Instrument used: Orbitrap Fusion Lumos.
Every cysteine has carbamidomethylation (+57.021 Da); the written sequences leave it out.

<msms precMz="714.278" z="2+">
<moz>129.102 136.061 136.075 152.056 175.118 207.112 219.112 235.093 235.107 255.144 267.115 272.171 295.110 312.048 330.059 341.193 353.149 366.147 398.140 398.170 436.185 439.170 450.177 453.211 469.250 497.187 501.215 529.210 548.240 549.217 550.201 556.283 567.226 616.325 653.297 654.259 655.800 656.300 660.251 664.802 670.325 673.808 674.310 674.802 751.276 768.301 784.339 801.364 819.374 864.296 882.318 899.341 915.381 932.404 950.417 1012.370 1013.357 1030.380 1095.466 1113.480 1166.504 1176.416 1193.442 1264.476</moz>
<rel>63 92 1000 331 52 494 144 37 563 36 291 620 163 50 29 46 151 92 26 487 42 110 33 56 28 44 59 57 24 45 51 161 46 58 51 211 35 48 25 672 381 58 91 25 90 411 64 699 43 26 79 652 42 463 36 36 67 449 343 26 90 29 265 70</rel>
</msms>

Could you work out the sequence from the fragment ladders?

The precursor at m/z 714.278, charge 2+, has a neutral mass of 1426.541 Da.

y ladder, read from the C-terminal end, beginning with water plus a proton (19.018):
y1 175.118: +156.100 = R
y2 272.171: +97.053 = P
y3 439.170: +166.999 = S(+79.97)
y4 567.226: +128.056 = Q
y5 654.259: +87.033 = S
y6 768.301: +114.042 = N
y7 899.341: +131.040 = M
y8 1030.380: +131.039 = M
y9 1193.442: +163.062 = Y
y10 1264.476: +71.034 = A
From the final y ion to the whole peptide (MH+): 163.07 = Y

Stepping through the b ions from the N-terminus, beginning from a proton (1.007):
b2 235.107: +234.100 = tentatively A + Y, or F + S, or H + P, order unknown
b3 398.170: +163.063 = Y
b4 529.210: +131.040 = M
b5 660.251: +131.041 = M

The peptide matched here is YAYMMNSQS[Phospho]PR; its mass is calculated as 1426.541 Da.

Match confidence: 0.99
Fragment ions:
136.075 immonium Y
801.364 y7-H3PO4
899.341 y7
272.171 y2
235.107 b2
207.112 a2
398.170 b3
932.404 y8-H3PO4
1030.380 y8
768.301 y6
670.325 y6-H3PO4
1095.466 y9-H3PO4
267.115 YM-CO internal
1193.442 y9
654.259 y5
295.110 YM internal
556.283 y5-H3PO4
439.170 y3
366.147 AYM internal
1166.504 y10-H3PO4
751.276 y6-NH3
882.318 y7-NH3
1264.476 y10
1013.357 y8-NH3
501.215 a4
529.210 b4
175.118 y1
550.201 y4-NH3
567.226 y4
341.193 y3-H3PO4
549.217 y4-H2O
497.187 AYMM internal
255.144 y2-NH3
1012.370 y8-H2O
450.177 y7^2
1176.416 y9-NH3
469.250 y4-H3PO4
660.251 b5
548.240 y9-H3PO4^2